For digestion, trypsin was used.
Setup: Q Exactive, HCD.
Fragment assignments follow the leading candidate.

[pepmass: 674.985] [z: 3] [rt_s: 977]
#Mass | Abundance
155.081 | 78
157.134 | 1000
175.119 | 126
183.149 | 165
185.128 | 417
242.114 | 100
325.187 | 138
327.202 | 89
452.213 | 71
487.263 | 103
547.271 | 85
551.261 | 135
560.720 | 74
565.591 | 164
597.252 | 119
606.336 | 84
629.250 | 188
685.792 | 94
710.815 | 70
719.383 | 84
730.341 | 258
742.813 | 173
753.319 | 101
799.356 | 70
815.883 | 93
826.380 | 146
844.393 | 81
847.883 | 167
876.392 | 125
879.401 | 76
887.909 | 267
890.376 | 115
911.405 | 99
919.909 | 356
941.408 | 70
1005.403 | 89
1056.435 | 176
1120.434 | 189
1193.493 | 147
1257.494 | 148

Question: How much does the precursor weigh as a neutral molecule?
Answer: Taking the proton mass 1.00728 off the m/z and then multiplying by 3 gives 2021.933 Da.

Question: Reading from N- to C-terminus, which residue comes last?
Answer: R, that is, arginine.

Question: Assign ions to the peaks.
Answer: 175.119 is y(1), 551.261 is y(5), 753.319 is y(7), 890.376 is y(8), 1005.403 is y(9), 1120.434 is y(10), 560.720 is y(10) 2+, 1257.494 is y(11), 629.250 is y(11) 2+, 685.792 is y(12) 2+, 742.813 is y(13) 2+, 799.356 is y(14) 2+, 847.883 is y(15) 2+, 876.392 is y(16) 2+, 919.909 is y(17) 2+, 185.128 is b(2), 487.263 is y(5)-CH4SO, 826.380 is y(8)-CH4SO, 941.408 is y(9)-CH4SO, 1056.435 is y(10)-CH4SO, 1193.493 is y(11)-CH4SO, 597.252 is y(11)-CH4SO 2+, 710.815 is y(13)-CH4SO 2+, 815.883 is y(15)-CH4SO 2+, 844.393 is y(16)-CH4SO 2+, 887.909 is y(17)-CH4SO 2+, 157.134 is a(2), 155.081 is int GP, 242.114 is int SGP, 325.187 is int PIN

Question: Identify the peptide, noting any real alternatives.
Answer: ALSGPINIHN[Deamidated]DHSDTM[Oxidation]GAR
Match probability: 0.99

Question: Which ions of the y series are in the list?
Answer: y1, y5, y7, y8, y9, y10, y11, y12, y13, y14, y15, y16 and y17.

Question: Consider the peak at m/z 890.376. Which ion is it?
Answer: The ion y(8) accounts for m/z 890.376: the last 8 residues (HSDTMGAR), charge 1+.